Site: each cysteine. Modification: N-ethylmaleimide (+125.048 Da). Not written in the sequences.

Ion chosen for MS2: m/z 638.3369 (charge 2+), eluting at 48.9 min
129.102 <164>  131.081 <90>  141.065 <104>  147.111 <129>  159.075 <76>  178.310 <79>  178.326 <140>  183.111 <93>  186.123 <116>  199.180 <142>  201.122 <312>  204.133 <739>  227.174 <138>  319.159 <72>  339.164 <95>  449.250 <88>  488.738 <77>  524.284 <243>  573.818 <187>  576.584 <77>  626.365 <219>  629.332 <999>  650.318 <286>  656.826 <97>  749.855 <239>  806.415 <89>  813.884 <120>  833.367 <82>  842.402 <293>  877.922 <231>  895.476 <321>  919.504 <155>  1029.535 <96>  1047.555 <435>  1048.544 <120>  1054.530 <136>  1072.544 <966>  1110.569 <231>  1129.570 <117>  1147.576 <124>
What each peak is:
- y1-H2O, 129.102
- y1, 147.111
- y2-H2O, 186.123
- a2, 201.122
- y2, 204.133
- y3, 319.159
- b3-H2O, 339.164
- y9++, 524.284
- y10++, 573.818
- b5, 626.365
- precursor-H2O++, 629.332
- y6, 650.318
- y7, 806.415
- y8, 919.504
- y9-H2O, 1029.535
- y9, 1047.555
- b9-H2O, 1054.530
- b9, 1072.544
- b10, 1129.570
Matches:
  EVQLRPSFDGK | confident
PTMs: none | Molecular formula: C56H90N16O18 | Calculated mass: 1274.6619 Da | Error: -2.1 ppm | Share of listed intensity explained: 65% | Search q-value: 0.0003 | Neutral mass: 1274.659 Da | Stretches of unproven order: P6-F8

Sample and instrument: The study covers Yarrowia lipolytica and Rhodotorula toruloides. The sample: strain: IFO0880; material: cells; method: label-free data-dependent acquisition, Orbitrap Fusion Lumos. Digestion protease: trypsin. Fragmentation technique: HCD.